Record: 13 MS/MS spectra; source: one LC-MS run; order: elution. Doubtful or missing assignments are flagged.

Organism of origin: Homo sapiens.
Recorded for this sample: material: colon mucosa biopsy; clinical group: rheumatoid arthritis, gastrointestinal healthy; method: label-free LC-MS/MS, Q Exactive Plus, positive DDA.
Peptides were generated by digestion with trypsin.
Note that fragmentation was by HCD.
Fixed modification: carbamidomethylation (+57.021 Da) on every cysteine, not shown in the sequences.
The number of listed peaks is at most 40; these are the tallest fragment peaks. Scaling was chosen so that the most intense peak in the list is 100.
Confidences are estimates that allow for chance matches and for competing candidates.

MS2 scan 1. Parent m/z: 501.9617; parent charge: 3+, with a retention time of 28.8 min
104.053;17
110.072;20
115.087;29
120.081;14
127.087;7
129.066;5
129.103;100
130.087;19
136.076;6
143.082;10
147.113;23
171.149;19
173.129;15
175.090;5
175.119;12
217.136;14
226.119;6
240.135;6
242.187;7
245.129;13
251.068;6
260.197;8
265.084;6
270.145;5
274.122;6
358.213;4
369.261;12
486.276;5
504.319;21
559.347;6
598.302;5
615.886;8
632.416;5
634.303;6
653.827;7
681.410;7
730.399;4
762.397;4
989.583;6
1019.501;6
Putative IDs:
1. AAMLKDNKKPFIK (99%)
Matched intensity: 60%
Protein: Short-chain specific acyl-CoA dehydrogenase, mitochondrial (ACADS, P16219)
Measured neutral mass: 1502.863 Da
Identified fragments: y1 +K = 147.113; y2 +I = 260.197; y4 +PF = 504.319; y5 +K = 632.416; y8 +DNK = 989.583; y9++ +K = 559.347; y10++ +L = 615.886; y11++ +M = 681.410; b2 +AA = 143.082; b3 +M = 274.122; y1-H2O = 129.103; y1-NH3 = 130.087; y2-H2O = 242.187; a2 = 115.087; internal-PFI = 358.213; immonium M = 104.053; immonium F = 120.081

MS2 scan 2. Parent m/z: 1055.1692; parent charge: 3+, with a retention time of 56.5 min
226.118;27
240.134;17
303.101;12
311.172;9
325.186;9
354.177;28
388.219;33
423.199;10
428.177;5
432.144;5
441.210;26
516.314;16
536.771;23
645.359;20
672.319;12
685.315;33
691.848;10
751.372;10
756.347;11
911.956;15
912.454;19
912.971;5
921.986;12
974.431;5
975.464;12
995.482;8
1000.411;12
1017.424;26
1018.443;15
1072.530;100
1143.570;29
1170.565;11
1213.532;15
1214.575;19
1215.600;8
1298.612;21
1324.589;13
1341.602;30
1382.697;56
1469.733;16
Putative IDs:
1. (+43.01)-MEEGGRDKAPVQPQQSPAAAPGGTDEKPSGK (90%)
Matched intensity: 72%
Protein: 26S proteasome non-ATPase regulatory subunit 2 (PSMD2, Q13200)
Measured neutral mass: 3162.486 Da
Identified fragments: y4 = 388.219; y5 +K = 516.314; y6 +E = 645.359; y10 = 975.464; y11 +P = 1072.530; y11++ = 536.771; y12 +A = 1143.570; y15 +PAA = 1382.697; y15++ = 691.848; y16 +S = 1469.733; y19++ +PQQ = 911.956; b9 = 1017.424; b12 +PVQ = 1341.602; b26++ = 1324.589; b9-NH3 = 1000.411; internal-QP = 226.118; internal-PAA = 240.134; internal-PAAA = 311.172; internal-PVQ = 325.186; internal-QPQ = 354.177; internal-PGGTD = 428.177; internal-PQQS = 441.210; y19++ isotope = 912.454

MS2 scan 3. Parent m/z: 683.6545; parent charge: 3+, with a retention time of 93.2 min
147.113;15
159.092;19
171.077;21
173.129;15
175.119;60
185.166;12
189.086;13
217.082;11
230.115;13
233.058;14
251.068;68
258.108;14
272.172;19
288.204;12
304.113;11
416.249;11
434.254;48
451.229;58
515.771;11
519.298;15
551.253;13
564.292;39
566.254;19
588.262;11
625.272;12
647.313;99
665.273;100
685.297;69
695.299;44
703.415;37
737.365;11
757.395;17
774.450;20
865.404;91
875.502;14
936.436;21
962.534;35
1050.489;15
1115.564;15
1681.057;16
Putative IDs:
1. KWENPTQNNAGLEDFER picked at isotope +1 (80%)
Measured neutral mass: 2047.942 Da (M+1 peak)
Identified fragments: y1 +R = 175.119; y3 +FE = 451.229; y4 +D = 566.254; y5 +E = 695.299; y7 +GL = 865.404; y8 +A = 936.436; y9 +N = 1050.489; immonium W = 159.092

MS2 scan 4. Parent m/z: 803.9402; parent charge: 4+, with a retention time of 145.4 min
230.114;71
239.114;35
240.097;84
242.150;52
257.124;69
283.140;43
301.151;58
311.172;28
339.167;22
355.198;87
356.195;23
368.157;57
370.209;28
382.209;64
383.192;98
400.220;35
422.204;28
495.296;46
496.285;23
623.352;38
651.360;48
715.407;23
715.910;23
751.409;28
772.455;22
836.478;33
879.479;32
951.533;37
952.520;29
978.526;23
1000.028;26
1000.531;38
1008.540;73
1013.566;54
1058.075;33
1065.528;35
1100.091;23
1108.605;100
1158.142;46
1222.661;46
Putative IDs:
1. QTAVLQQQVTVNTEELKGTEVQLTELRR picked at isotope +1 (90%)
Matched intensity: 70%
Protein: Keratin, type I cytoskeletal 20 (KRT20, P35900)
Measured neutral mass: 3211.732 Da (M+1 peak)
Identified fragments: y11++ = 651.360; y12++ +K = 715.407; y14++ +EL = 836.478; y16++ +TE = 951.533; y17++ +N = 1008.540; y18++ +V = 1058.075; y19++ +T = 1108.605; y20++ +V = 1158.142; b2 +QT = 230.114; b3 +A = 301.151; b4 +V = 400.220; y17-NH3++ = 1000.028; y19-NH3++ = 1100.091; b3-H2O = 283.140; b4-H2O = 382.209; b4-NH3 = 383.192; b5-H2O = 495.296; b5-NH3 = 496.285; b6-H2O = 623.352; b7-H2O = 751.409; b8-H2O = 879.479; b9-H2O = 978.526; internal-LQ = 242.150; internal-QQ = 257.124; internal-QQV = 356.195; internal-LQQ = 370.209; y12++ isotope = 715.910; y17-NH3++ isotope = 1000.531

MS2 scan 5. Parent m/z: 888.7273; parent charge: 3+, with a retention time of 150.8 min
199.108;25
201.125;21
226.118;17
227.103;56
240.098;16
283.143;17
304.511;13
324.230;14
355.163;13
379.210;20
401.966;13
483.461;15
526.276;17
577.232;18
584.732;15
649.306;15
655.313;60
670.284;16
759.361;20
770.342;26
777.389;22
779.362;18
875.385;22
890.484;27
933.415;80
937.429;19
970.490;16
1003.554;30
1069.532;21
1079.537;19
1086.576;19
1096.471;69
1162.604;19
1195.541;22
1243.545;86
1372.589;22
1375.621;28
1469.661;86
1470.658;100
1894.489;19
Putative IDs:
1. YTQKEESAEQPEFYYDEFGFR picked at isotope +1 (90%)
Matched intensity: 61%
Protein: Small G protein signaling modulator 3 (SGSM3, Q96HU1)
Measured neutral mass: 2663.160 Da (M+1 peak)
Identified fragments: y3 +GFR = 379.210; y4 +F = 526.276; y5 +E = 655.313; y6 +D = 770.342; y7 +Y = 933.415; y8 +Y = 1096.471; y9 +F = 1243.545; y10 +E = 1372.589; y11 +P = 1469.661; b6 = 779.362; b8 +SA = 937.429; internal-PE-CO = 199.108; internal-QP = 226.118; internal-PE = 227.103; internal-EQP = 355.163; y11 isotope = 1470.658

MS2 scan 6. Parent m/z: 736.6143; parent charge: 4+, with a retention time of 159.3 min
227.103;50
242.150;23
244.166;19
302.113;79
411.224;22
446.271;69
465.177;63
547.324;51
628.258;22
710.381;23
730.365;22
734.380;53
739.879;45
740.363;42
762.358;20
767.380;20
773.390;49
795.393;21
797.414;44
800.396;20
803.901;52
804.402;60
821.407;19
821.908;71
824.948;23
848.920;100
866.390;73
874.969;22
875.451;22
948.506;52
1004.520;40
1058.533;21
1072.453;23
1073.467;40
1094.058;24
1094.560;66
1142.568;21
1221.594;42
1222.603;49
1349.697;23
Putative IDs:
1. AGPESDAQYQFTGIKKYFNSYTLTGR picked at isotope +1 (85%)
Matched intensity: 32%
Protein: ATP synthase F(0) complex subunit k, mitochondrial (ATP5MK, Q96IX5)
Measured neutral mass: 2942.428 Da (M+1 peak)
Identified fragments: y4 = 446.271; y5 +T = 547.324; y6 +Y = 710.381; y7 +S = 797.414; y9 +FN = 1058.533; y10 +Y = 1221.594; y11 +K = 1349.697; y15++ = 874.969; y16++ +F = 948.506; y18++ +YQ = 1094.058; b7 = 628.258; y18++ isotope = 1094.560; y10 isotope = 1222.603

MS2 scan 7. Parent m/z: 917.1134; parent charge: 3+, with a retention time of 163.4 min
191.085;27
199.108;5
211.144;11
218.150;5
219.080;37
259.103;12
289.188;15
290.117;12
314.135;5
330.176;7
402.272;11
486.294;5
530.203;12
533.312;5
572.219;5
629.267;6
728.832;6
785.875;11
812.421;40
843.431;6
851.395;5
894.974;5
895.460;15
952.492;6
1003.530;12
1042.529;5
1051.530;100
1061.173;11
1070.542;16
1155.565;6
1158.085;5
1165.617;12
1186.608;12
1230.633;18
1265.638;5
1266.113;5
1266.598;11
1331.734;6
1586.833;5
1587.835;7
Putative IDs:
1. SMASGGGVPTDEEQATGLEREIMLAAK picked at isotope +1 (90%)
Matched intensity: 60%
Protein: Cytochrome c oxidase subunit 5B, mitochondrial (COX5B, P10606)
Measured neutral mass: 2748.318 Da (M+1 peak)
Identified fragments: y2 +AK = 218.150; y3 +A = 289.188; y4 +L = 402.272; y5 +M = 533.312; y12 = 1331.734; y16++ = 894.974; y17++ +D = 952.492; y19++ +PT = 1051.530; y22++ +GGV = 1158.085; y23++ +G = 1186.608; y25++ +AS = 1265.638; b2 +SM = 219.080; b3 +A = 290.117; b25++ = 1266.113; y19-H2O++ = 1042.529; b7-H2O = 530.203; b8-H2O = 629.267; a2 = 191.085; internal-PT = 199.108; internal-SGGG = 259.103; internal-PTD = 314.135; internal-PTDEE = 572.219

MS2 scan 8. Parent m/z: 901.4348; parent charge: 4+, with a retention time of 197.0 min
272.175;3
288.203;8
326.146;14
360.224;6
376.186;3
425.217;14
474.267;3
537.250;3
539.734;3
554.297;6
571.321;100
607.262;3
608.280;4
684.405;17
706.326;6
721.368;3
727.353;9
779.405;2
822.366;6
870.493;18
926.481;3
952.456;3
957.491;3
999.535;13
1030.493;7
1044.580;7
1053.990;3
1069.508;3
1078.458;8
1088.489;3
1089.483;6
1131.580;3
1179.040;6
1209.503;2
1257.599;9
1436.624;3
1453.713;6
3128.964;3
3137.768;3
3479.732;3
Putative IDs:
1. MSMKEVDEQMLNVQNKNSSYFVEWIPNNVK picked at isotope +1 (90%)
Matched intensity: 72%
Measured neutral mass: 3601.710 Da (M+1 peak)
Identified fragments: y3 +NVK = 360.224; y4 +N = 474.267; y5 +P = 571.321; y6 +I = 684.405; y7 +W = 870.493; y8 +E = 999.535; b5 = 607.262; b6 +V = 706.326; b9 +DEQ = 1078.458; b9++ = 539.734; b10 +M = 1209.503; b12 +LN = 1436.624; b18++ = 1053.990; b20++ +SY = 1179.040; y5-NH3 = 554.297; y19-H2O++ = 1131.580; b19-H2O++ = 1088.489; internal-PNN = 326.146; internal-FVE = 376.186; internal-PNNV = 425.217

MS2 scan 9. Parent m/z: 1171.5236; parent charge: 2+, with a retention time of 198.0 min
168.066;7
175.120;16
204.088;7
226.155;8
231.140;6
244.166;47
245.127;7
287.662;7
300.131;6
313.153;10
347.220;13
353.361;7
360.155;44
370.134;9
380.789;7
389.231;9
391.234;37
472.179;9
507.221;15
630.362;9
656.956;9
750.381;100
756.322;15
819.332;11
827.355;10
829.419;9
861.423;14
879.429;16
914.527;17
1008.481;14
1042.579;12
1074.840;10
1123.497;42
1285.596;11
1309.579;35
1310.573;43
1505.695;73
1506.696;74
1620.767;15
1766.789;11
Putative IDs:
1. TSQGNSFNPVWDEEPFDFPK picked at isotope +1 (45%)
2. TSQGN(+0.98)SFNPVWDEEPFDFPK (25%)
3. TSQ(+0.98)GNSFNPVWDEEPFDFPK (10%)
4. TSQGNSFN(+0.98)PVWDEEPFDFPK (5%)
Protein: 1-phosphatidylinositol 4,5-bisphosphate phosphodiesterase beta-3 (PLCB3, Q01970)
Measured neutral mass: 2341.033 Da (M+1 peak)
Identified fragments, assuming the first: y2 +PK = 244.166; y3 +F = 391.234; y6 +PFD = 750.381; y7 +E = 879.429; y8 +E = 1008.481; y9 +D = 1123.497; y10 +W = 1309.579; y12 +PV = 1505.695; y14 +FN = 1766.789; y2-H2O = 226.155; y7-H2O = 861.423; b8-NH3 = 819.332; internal-PF = 245.127; internal-QGN = 300.131; internal-PFD = 360.155; internal-PFDF = 507.221; internal-PVWDEE = 756.322; y10 isotope = 1310.573; y12 isotope = 1506.696

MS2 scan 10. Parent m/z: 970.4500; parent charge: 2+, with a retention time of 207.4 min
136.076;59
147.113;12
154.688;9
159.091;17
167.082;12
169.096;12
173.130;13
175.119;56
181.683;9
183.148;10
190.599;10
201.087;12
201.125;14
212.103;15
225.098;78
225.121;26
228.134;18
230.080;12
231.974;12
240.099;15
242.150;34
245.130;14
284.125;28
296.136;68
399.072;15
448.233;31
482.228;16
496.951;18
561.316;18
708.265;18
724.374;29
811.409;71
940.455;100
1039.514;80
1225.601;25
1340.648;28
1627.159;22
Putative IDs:
1. LQQDDN(+0.98)WVESYLSWR (85%)
2. LQQ(+0.98)DDNWVESYLSWR (5%)
3. LQQDDNWVESYLSWR picked at isotope +1 (5%)
Matched intensity: 58%
Protein: Motile sperm domain-containing protein 2 (MOSPD2, Q8NHP6)
Measured neutral mass: 1938.885 Da
Identified fragments, assuming the first: y1 +R = 175.119; y3 +SW = 448.233; y4 +L = 561.316; y5 +Y = 724.374; y6 +S = 811.409; y7 +E = 940.455; y8 +V = 1039.514; y9 +W = 1225.601; y10 +N(+0.98) = 1340.648; b2 +LQ = 242.150; b2-NH3 = 225.121; internal-LS-CO = 173.130; internal-LS = 201.125; immonium Y = 136.076; immonium W = 159.091

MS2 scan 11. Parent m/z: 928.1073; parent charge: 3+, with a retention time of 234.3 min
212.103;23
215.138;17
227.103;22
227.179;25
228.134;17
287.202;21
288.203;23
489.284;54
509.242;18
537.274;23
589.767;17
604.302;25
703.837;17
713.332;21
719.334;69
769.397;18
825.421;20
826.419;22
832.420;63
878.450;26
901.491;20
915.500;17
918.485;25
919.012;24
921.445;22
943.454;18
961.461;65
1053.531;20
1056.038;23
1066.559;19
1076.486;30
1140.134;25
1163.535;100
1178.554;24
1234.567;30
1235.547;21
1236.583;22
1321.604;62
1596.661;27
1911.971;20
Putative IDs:
1. QTVSQWLQTLSGMSASDELDDSQVR picked at isotope +1 (90%)
Matched intensity: 58%
Protein: Vacuolar protein sorting-associated protein 28 homolog (VPS28, Q9UK41)
Measured neutral mass: 2781.300 Da (M+1 peak)
Identified fragments: y4 = 489.284; y5 +D = 604.302; y6 +D = 719.334; y7 +L = 832.420; y8 +E = 961.461; y9 +D = 1076.486; y10 +S = 1163.535; y11 +A = 1234.567; y12 +S = 1321.604; y15 +SGM = 1596.661; y8-H2O = 943.454; b2-H2O = 212.103; b6-NH3 = 713.332; b7-H2O = 825.421; b7-NH3 = 826.419; internal-TL = 215.138; internal-QV = 228.134

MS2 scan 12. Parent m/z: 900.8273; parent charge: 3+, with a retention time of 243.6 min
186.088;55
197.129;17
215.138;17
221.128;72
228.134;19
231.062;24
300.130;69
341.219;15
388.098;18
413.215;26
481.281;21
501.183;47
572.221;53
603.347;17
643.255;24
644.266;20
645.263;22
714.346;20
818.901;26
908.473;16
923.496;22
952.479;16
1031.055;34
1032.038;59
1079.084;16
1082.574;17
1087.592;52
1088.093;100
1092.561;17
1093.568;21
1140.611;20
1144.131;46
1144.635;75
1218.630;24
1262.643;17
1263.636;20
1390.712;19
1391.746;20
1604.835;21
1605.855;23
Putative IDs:
1. GQNLLLTNLQTIQGILERSETETK picked at isotope +1 (90%)
Matched intensity: 51%
Protein: Nucleoprotein TPR (TPR, P12270)
Measured neutral mass: 2699.460 Da (M+1 peak)
Identified fragments: y9 = 1092.561; y11 +GI = 1262.643; y12 +Q = 1390.712; y14 +TI = 1604.835; y16++ +LQ = 923.496; y18++ +TN = 1031.055; y19++ +L = 1087.592; y20++ +L = 1144.131; b2 +GQ = 186.088; b3 +N = 300.130; b4 +L = 413.215; y19-NH3++ = 1079.084; internal-NLL = 341.219; y19++ isotope = 1088.093; y9 isotope = 1093.568; y20++ isotope = 1144.635; y11 isotope = 1263.636

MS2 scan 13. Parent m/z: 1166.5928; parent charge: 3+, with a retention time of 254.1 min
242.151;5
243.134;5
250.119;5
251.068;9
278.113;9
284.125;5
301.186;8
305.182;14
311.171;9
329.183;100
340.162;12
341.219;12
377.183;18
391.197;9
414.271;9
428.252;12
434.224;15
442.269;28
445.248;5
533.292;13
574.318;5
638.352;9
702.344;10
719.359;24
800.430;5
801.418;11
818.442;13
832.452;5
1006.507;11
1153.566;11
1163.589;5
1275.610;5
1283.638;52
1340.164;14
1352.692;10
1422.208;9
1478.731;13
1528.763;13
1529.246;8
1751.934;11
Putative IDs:
1. TNLIVNYLPQNMTQDELRSLFSSIGEVESAK picked at isotope +1 (90%)
Matched intensity: 84%
Protein: ELAV-like protein 1 (ELAVL1, Q15717)
Measured neutral mass: 3496.757 Da (M+1 peak)
Identified fragments: y3 +SAK = 305.182; y4 +E = 434.224; y5 +V = 533.292; y7 +GE = 719.359; y8 +I = 832.452; y10 +SS = 1006.507; y11 +F = 1153.566; y16 = 1751.934; y23++ = 1283.638; y24++ +L = 1340.164; y26++ +NY = 1478.731; b3 +TNL = 329.183; b4 +I = 442.269; b7 +VNY = 818.442; y7-NH3 = 702.344; b3-H2O = 311.171; b6-NH3 = 638.352; b7-H2O = 800.430; b7-NH3 = 801.418; b20-H2O++ = 1163.589; a3 = 301.186; a4 = 414.271; internal-EL = 243.134; internal-NY-CO = 250.119; internal-NY = 278.113; internal-PQN = 340.162; internal-NLI = 341.219; internal-VNY = 377.183; internal-NYL = 391.197